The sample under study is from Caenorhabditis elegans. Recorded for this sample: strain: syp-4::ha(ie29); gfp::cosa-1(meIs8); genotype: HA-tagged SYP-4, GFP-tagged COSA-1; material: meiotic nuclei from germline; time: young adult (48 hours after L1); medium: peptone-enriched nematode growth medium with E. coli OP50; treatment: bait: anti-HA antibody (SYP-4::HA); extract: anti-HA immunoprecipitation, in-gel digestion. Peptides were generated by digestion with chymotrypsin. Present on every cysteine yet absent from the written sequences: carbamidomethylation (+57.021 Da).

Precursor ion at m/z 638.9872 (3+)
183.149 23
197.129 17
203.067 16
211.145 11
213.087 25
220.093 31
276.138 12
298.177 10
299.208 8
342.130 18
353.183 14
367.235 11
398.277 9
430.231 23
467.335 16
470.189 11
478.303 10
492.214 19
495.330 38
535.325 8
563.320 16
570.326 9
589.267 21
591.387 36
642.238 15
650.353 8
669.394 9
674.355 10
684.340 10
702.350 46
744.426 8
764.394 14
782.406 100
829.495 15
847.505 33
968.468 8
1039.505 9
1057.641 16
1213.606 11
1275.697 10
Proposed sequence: M(+15.99)KSEPIPDEQGDVKVAVG
ID confidence: probable
Modified residues: oxidation on M1
Precursor mass error: -0.4 ppm
Share of listed intensity explained: 20%
Bonds covered: 5 of 17
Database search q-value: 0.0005
From protein: Protein disulfide-isomerase (pdi-3, G5ED07)
Precursor neutral mass: 1913.940 Da
Assigned peaks: 276.138: b2, 492.214: b4, 589.267: b5, 669.394: y7-H2O, 674.355: a6, 684.340: b6-H2O, 702.350: b6, 744.426: y8, 1213.606: y12